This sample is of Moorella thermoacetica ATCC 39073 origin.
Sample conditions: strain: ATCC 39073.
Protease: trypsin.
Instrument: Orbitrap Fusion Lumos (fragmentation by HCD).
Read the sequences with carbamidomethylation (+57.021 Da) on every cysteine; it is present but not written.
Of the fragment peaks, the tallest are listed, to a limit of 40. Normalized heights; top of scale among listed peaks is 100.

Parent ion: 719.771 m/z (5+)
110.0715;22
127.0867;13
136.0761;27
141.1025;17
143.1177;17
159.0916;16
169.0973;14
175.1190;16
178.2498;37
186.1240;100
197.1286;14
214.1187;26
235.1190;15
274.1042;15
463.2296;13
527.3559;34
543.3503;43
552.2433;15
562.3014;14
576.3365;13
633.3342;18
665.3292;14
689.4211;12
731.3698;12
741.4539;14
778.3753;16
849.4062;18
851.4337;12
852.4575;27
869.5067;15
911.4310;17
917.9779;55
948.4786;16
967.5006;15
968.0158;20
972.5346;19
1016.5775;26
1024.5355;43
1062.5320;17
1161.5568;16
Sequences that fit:
#1 NVTDPHEVVAVGDTINVMVLRPENEEGHPVLSK (60%)
Observed mass: 3593.819 Da
Fragment matches: 110.0715: immonium H | 186.1240: a2 | 214.1187: b2 | 274.1042: GDT internal | 463.2296: PHEV internal | 543.3503: y5 | 562.3014: PHEVV internal | 633.3342: PHEVVA internal | 852.4575: y15^2 | 917.9779: y16^2 | 1024.5355: y18^2
Probable second peptide in the scan: TGTYFQDVPLGLK, 2+, precursor 719.88. Ions: 527.3559: y5 | 741.4539: y7 | 869.5067: y8 | 1016.5775: y9